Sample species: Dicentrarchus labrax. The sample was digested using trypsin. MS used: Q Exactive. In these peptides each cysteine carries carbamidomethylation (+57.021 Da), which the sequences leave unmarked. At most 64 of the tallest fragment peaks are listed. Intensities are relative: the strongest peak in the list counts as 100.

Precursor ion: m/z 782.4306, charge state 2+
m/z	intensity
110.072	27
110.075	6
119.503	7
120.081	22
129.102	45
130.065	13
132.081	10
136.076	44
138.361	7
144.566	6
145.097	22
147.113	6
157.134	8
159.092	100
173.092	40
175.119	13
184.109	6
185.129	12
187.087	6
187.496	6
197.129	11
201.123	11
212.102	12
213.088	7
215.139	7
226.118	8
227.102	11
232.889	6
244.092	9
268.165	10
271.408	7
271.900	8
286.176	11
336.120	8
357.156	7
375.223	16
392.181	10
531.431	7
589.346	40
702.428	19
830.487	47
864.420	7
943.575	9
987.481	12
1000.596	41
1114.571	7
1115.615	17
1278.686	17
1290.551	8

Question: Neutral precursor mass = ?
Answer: The expression (m/z − 1.00728) × 2 evaluates to 1562.847 Da.

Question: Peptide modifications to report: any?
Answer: No reportable modification.

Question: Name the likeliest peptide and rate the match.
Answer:
* TALYDGIQLPAVFR, probability 0.99

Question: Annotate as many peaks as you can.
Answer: [(830.487, "y7"), (136.076, "Y immonium"), (1000.596, "y9"), (173.092, "b2"), (589.346, "y5"), (145.097, "a2"), (120.081, "F immonium"), (702.428, "y6"), (1115.615, "y10"), (1278.686, "y11"), (175.119, "y1"), (185.129, "internal AL"), (286.176, "b3"), (392.181, "internal LYD"), (268.165, "b3-18"), (943.575, "y8"), (336.120, "internal YDG"), (157.134, "internal AL-28")]

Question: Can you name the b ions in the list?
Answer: b2 and b3.

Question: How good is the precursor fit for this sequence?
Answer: Error in ppm: +0.6 (calculated m/z 782.4301).

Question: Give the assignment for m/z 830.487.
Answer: Ion: y7. m/z: 830.487. Corresponds to the last 7 residues (QLPAVFR), charge 1+.

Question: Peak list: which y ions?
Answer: y1, y5, y6, y7, y8, y9, y10 and y11.